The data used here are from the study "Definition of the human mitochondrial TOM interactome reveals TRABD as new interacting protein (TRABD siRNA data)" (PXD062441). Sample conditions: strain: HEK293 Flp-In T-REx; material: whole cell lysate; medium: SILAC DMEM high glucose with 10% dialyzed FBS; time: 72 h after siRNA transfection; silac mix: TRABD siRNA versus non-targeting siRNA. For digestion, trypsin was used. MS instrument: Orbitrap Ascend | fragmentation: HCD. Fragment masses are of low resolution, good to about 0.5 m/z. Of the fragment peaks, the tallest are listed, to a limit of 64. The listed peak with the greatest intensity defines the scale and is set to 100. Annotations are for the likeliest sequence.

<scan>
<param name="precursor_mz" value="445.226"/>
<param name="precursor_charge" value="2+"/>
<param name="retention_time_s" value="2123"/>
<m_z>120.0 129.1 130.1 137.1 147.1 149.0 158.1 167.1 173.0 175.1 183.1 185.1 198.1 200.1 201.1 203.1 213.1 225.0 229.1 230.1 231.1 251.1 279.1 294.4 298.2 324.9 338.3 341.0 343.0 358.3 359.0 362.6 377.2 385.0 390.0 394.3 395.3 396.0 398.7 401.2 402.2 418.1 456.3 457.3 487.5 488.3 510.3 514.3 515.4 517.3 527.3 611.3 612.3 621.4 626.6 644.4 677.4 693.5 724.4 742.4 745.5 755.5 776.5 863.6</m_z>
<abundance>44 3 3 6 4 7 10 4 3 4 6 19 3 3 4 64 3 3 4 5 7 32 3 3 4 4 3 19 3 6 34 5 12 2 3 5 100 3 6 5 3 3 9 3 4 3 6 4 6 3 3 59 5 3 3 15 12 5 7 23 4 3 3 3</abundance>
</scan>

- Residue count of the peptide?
  7 amino acid residues.

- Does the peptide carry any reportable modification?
  Yes, it bears a heavy SILAC label on R7.

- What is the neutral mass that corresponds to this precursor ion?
  Mass (neutral) 888.437 Da, computed as (m/z − 1.00728) × 2.

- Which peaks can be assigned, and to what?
  y1 +R(+10.01) = 185.1; y2 +I = 298.2; y3 +P = 395.3; y4 +D = 510.3; y5 +T = 611.3; y6 +M = 742.4; b2 +FM = 279.1; y3-H2O = 377.2; y6-H2O = 724.4; a2 = 251.1; a6 = 677.4; y5 M+1 = 612.3

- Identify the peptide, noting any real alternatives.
  FMTDPIR(+10.01)
Confidence: very strong, 99%
Close rivals: none

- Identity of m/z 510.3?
  It is y4 at m/z 510.3: the last 4 residues (DPIR), charge 1+.

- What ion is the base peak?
  m/z 395.3 represents y3, namely the last 3 residues (PIR), charge 1+.

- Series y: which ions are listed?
  y1, y2, y3, y4, y5 and y6.

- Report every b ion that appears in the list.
  b2.